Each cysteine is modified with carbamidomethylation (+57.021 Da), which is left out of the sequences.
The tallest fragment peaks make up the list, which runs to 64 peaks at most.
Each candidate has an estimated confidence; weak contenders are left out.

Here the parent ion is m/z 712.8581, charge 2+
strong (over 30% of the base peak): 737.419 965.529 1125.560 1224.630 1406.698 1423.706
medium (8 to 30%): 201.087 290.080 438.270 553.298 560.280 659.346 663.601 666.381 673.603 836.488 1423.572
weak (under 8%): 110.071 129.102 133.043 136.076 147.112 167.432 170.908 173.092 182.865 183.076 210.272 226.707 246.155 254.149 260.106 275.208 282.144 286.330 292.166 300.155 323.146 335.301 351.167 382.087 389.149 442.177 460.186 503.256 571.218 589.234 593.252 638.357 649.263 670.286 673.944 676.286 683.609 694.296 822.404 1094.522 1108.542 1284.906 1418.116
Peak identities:
y9: 1125.560
y6: 737.419
y8: 965.529
y10: 1224.630
y7: 836.488
b2: 201.087
y3: 438.270
y5: 666.381
y4: 553.298
CE internal: 290.080
y1: 147.112
a2: 173.092
b6-H2O: 670.286
b3-H2O: 282.144
immonium Y: 136.076
y1-H2O: 129.102
b2-H2O: 183.076
immonium C(cam): 133.043
YK internal: 292.166
b5-H2O: 571.218
b4-H2O: 442.177
y9-NH3: 1108.542
b3: 300.155
VCE internal: 389.149
b4: 460.186
VC internal: 260.106
y2: 275.208
b5: 589.234
Top hit: EAVCEVALDYKK (near certain, 99%)
Modified residues: only the fixed ones | Molecular formula: C62H101N15O21S | Monoisotopic mass: 1423.7017 Da | Mass error: -0.0 ppm | Explained intensity: 64% | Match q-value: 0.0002

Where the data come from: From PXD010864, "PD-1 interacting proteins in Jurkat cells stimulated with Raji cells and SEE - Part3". Organism: Homo sapiens. Experimental condition: strain: Jurkat T cells with Raji B cells; material: cell lysate; extract: Strep-Tactin affinity purification of PD-1 complexes. Cleaved with trypsin. MS instrument: Orbitrap Fusion Lumos. Where isotope peaks gave a fragment's charge, it was converted to its singly charged m/z.